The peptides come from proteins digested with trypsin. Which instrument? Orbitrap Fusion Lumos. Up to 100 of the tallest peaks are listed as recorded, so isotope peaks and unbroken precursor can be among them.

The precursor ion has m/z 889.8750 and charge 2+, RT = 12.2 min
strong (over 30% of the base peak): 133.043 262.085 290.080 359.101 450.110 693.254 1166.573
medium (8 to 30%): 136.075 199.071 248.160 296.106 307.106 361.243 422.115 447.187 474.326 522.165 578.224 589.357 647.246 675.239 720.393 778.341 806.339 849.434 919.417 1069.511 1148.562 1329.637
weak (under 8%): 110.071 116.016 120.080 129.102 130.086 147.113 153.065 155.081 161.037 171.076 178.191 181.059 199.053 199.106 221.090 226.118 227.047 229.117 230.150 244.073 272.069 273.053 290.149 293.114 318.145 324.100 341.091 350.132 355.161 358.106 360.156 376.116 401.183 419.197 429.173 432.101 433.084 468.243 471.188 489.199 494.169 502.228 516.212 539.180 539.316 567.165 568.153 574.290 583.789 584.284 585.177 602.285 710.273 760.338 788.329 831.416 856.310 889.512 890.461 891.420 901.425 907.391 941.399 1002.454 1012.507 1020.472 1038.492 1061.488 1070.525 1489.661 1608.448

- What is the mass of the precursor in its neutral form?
  Computed: 1777.735 Da. Method: (m/z − 1.00728) × 2.

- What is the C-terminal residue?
  K, that is, lysine.

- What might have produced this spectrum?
  C(cam)EC(cam)YPGYEMDLLTK (0.99)

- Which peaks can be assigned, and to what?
  147.11 = y1 | 248.16 = y2 | 361.24 = y3 | 474.33 = y4 | 589.36 = y5 | 720.39 = y6 | 849.43 = y7 | 1012.51 = y8 | 1069.51 = y9 | 1166.57 = y10 | 583.79 = y10(2+) | 1329.64 = y11 | 1489.66 = y12 | 290.08 = b2 | 450.11 = b3 | 129.10 = y1-H2O | 130.09 = y1-NH3 | 230.15 = y2-H2O | 831.42 = y7-H2O | 1148.56 = y10-H2O | 272.07 = b2-H2O | 432.10 = b3-H2O | 133.04 = a1 | 262.09 = a2 | 422.12 = a3 | 155.08 = internal-PG | 221.09 = internal-GY | 229.12 = internal-DL | 293.11 = internal-YE | 296.11 = internal-C(cam)Y-CO | 318.15 = internal-YPG | 324.10 = internal-C(cam)Y | 350.13 = internal-GYE | 358.11 = internal-EMD-H2O | 360.16 = internal-MDL | 376.12 = internal-EMD | 447.19 = internal-PGYE | 489.20 = internal-EMDL | 539.18 = internal-YEMD | 578.22 = internal-PGYEM | 693.25 = internal-PGYEMD | 136.08 = immonium Y

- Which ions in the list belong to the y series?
  y1, y2, y3, y4, y5, y6, y7, y8, y9, y10, y11 and y12.

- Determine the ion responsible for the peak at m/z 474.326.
  That peak, m/z 474.326, is y4: the last 4 residues (LLTK), charge 1+.

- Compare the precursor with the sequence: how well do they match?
  m/z calculated: 889.8753. Resulting error: -0.4 ppm.